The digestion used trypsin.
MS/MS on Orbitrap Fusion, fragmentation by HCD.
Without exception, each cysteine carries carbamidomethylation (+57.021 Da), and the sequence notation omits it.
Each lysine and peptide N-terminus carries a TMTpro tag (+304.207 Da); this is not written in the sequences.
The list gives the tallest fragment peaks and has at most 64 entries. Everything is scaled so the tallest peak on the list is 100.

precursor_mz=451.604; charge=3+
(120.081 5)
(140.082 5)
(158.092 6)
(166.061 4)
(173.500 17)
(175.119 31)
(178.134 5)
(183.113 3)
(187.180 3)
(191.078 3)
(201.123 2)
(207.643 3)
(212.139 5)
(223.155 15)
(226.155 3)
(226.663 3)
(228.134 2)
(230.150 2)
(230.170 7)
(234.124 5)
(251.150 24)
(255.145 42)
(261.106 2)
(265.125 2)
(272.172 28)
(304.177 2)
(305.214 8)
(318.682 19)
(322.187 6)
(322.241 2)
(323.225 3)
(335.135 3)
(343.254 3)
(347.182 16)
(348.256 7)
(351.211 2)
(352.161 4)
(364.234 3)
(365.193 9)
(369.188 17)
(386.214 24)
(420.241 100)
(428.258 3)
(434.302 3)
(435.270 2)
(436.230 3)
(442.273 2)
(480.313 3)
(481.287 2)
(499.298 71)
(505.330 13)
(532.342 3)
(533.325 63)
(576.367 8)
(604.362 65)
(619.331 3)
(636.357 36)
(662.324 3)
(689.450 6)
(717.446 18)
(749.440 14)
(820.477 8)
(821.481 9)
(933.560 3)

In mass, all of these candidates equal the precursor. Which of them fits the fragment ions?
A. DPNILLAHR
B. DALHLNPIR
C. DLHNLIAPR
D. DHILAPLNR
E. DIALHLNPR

E, sequence DIALHLNPR. Tally of matched b and y ions: 3 for A, 6 for B, 6 for C, 4 for D and 13 for E.

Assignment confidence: 0.99
Fragment assignments: b1 = 420.241 | y4 = 499.298 | b3 = 604.362 | b2 = 533.325 | y2-NH3 = 255.145 | y5 = 636.357 | y1 = 175.119 | y2 = 272.172 | y3 = 386.214 | LH internal = 251.150 | y5^2 = 318.682 | b4 = 717.446 | y3-NH3 = 369.188 | LH-CO internal = 223.155 | y6 = 749.440 | a2 = 505.330 | HLN internal = 365.193 | y7 = 820.477 | a3 = 576.367 | whole tag = 305.214 | a4 = 689.450 | y1-NH3 = 158.092 | ALH internal = 322.187 | y5-NH3 = 619.331 | y8 = 933.560 | LHL internal = 364.234 | y4-H2O = 481.287 | IALH internal = 435.270 | LN internal = 228.134